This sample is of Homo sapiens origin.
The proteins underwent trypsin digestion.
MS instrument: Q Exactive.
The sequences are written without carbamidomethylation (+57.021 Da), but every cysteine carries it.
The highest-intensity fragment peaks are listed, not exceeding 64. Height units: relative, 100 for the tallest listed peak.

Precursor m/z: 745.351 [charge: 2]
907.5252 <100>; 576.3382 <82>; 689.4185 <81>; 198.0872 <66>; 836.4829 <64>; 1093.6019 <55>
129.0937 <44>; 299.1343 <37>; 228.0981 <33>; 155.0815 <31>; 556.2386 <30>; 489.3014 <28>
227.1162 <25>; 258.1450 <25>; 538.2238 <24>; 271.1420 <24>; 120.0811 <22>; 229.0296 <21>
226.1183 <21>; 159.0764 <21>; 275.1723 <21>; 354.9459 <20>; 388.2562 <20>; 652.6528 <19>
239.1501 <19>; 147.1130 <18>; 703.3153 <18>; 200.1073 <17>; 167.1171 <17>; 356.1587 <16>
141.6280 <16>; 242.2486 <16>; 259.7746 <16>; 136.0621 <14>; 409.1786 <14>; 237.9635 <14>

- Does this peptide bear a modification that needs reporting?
  Yes, the following: phosphorylation on S3.

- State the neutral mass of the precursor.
  (m/z − 1.00728) × 2 = 1488.687 Da.

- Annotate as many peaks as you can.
  y1 147.1130, y2 275.1723, y3 388.2562, y4 489.3014, y5 576.3382, y6 689.4185, y7 836.4829, y8 907.5252, y10 1093.6019, b2 159.0764, y2-17 258.1450, b3-98 228.0981, b4-98 299.1343, b5-98 356.1587, b7-98 556.2386, b8-98 703.3153, immonium F 120.0811

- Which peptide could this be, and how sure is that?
    TGS[Phospho]AGEAFLSTIQK - high
  T[Phospho]GSAGEAFLSTIQK - very low

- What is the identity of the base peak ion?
  You are looking at y8 at m/z 907.5252, which corresponds to the last 8 residues (AFLSTIQK), charge 1+.

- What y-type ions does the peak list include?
  y1, y2, y3, y4, y5, y6, y7, y8 and y10.